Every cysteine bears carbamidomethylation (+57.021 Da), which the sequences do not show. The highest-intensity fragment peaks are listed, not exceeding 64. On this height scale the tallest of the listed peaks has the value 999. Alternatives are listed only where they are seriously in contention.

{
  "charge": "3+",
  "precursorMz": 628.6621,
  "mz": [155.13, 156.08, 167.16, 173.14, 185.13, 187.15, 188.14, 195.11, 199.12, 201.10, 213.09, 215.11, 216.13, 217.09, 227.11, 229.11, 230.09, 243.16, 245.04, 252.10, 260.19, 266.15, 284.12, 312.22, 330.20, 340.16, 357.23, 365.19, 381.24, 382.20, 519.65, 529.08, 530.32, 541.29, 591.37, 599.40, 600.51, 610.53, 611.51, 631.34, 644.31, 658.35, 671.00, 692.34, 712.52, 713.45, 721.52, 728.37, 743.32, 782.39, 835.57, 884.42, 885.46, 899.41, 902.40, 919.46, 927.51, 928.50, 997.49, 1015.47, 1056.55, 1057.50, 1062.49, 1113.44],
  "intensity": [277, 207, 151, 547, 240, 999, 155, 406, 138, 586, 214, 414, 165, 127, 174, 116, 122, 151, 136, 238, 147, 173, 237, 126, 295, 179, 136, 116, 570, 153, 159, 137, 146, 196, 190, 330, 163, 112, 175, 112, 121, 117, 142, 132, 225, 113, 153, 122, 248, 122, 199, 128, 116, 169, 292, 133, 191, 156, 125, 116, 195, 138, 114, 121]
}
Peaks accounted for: 155.13 is y1, 284.12 is y2, 782.39 is y7, 919.46 is y8, 1056.55 is y9, 529.08 is y9++, 671.00 is y13++, 721.52 is y14++, 835.57 is y16++, 215.11 is b2, 330.20 is b3, 266.15 is y2-H2O, 365.19 is y3-H2O, 902.40 is y8-NH3, 187.15 is a2, 644.31 is a7, 1057.50 is y9 iso1
Top candidate: TLDLTGAVGHHGDNLVEK[+8.0142]
Posterior probability: 99%
Monoisotopic mass: 1882.9628 Da; Intensity explained: 32%; Species: Homo sapiens; Observed mass: 1882.964 Da; Residues the ladder does not order: T1-L2, G6-G9, G12-V16

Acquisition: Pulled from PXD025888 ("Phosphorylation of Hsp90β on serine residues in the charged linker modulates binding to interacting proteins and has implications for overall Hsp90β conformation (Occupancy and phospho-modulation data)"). The sample under study is from Homo sapiens. The spectra were recorded on Orbitrap Fusion. Fragment tolerance: 0.5 m/z.